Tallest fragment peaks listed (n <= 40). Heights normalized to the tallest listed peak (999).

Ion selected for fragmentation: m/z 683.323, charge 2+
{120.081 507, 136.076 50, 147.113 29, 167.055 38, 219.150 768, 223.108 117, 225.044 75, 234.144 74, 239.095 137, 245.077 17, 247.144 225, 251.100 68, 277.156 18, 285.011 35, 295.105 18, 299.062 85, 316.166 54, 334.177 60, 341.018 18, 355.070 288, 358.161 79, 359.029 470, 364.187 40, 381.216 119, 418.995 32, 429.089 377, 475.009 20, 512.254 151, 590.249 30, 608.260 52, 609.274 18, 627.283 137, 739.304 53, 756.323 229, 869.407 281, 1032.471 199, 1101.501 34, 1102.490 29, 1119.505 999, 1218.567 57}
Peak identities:
immonium F	120.081
immonium Y	136.076
y1+	147.113
a2+	219.150
int SY-CO	223.108
y2+	234.144
int ED	245.077
b2+	247.144
int SY	251.100
int YL	277.156
b3-H2O+	316.166
b3+	334.177
int LED	358.161
y3-NH3+	364.187
y3+	381.216
y4+	512.254
y5-H2O+	609.274
y5+	627.283
y6-NH3+	739.304
y6+	756.323
y7+	869.407
y8+	1032.471
y9-H2O+	1101.501
y9+	1119.505
y10+	1218.567
Hits:
1) FVSYLEDMFSK: firm, 99%
Modified residues: none
Chemical formula: C64H92N12O19S
Calculated monoisotopic mass: 1364.6322 Da
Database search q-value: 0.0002
Taxon: Trichoplusia ni
Precursor neutral mass: 1364.631 Da
Order not fixed by the main ion series: none

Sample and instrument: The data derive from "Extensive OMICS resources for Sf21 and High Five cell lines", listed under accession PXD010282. The study covers Spodoptera frugiperda and Trichoplusia ni. Sample details: strain: High Five; material: cells; extract: tryptic peptides, high pH reversed-phase prefractionated; method: MaxQuant Andromeda peak list, HCD FTMS. The proteins underwent trypsin digestion. Multiply charged fragments may be listed at their singly charged m/z, since the data were charge-deconvoluted.